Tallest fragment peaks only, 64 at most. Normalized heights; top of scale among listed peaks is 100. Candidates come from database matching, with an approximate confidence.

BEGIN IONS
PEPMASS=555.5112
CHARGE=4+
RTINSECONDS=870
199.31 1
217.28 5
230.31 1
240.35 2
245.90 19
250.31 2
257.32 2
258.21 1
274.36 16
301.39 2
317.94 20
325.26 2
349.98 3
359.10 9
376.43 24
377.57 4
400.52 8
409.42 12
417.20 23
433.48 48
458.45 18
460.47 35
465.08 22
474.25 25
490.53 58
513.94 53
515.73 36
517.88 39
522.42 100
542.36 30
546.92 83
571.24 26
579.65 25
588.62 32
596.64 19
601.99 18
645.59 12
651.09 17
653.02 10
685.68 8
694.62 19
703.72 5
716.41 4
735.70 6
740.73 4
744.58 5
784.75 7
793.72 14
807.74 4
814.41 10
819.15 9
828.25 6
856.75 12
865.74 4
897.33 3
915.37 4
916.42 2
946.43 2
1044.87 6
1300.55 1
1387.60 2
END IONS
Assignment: [TMT6plex]-S[Phospho]QSSDTEQQSPTSGGGK[TMT6plex] (confidence 40%); else [TMT6plex]-SQS[Phospho]SDTEQQSPTSGGGK[TMT6plex] (confidence 40%); else [TMT6plex]-SQSS[Phospho]DTEQQSPTSGGGK[TMT6plex] (confidence 15%)
These differ only in where the modification sits.
Observed mass: 2218.016 Da
Peak labels for the first candidate:
* 490.53 = y3
* 433.48 = y2
* 460.47 = y8 2+
* 588.62 = y10 2+
* 579.65 = y10-H2O 2+
* 376.43 = y1
* 417.20 = y7 2+
* 317.94 = y5 2+
* 694.62 = b10 2+ or y12-H2O 2+
* 245.90 = y3 2+
* 458.45 = b6 2+
* 601.99 = b9-H3PO4 2+
* 651.09 = b9 2+
* 274.36 = y4 2+
* 793.72 = b12 2+
* 856.75 = b14-H2O 2+
* 645.59 = b10-H3PO4 2+
* 409.42 = b6-H3PO4 2+
* 814.41 = b5
* 653.02 = y11 2+
* 685.68 = b10-H2O 2+
* 735.70 = y6
* 828.25 = b13-H2O 2+
* 217.28 = y2 2+
* 744.58 = b12-H3PO4 2+
* 703.72 = y12 2+
* 716.41 = b5-H3PO4
* 915.37 = b6
* 865.74 = b14 2+
* 377.57 = y1 iso1
* 1387.60 = b10
* 916.42 = b6 iso1
* 1300.55 = b9

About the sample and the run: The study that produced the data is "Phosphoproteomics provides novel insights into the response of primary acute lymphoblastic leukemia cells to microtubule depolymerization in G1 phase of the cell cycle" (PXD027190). Taxon: Homo sapiens. Sample details: strain: ALL-5 primary acute lymphoblastic leukemia cells; material: cells (G1 phase, elutriated); health: acute lymphoblastic leukemia; medium: Iscove's Modified Dulbecco's Medium with supplements; extract: phosphopeptide enriched (TiO2 and Fe-NTA). Proteins were subjected to digestion with trypsin. Data were collected on Orbitrap Fusion Lumos. The fragment scans are low resolution (about ±0.5 m/z).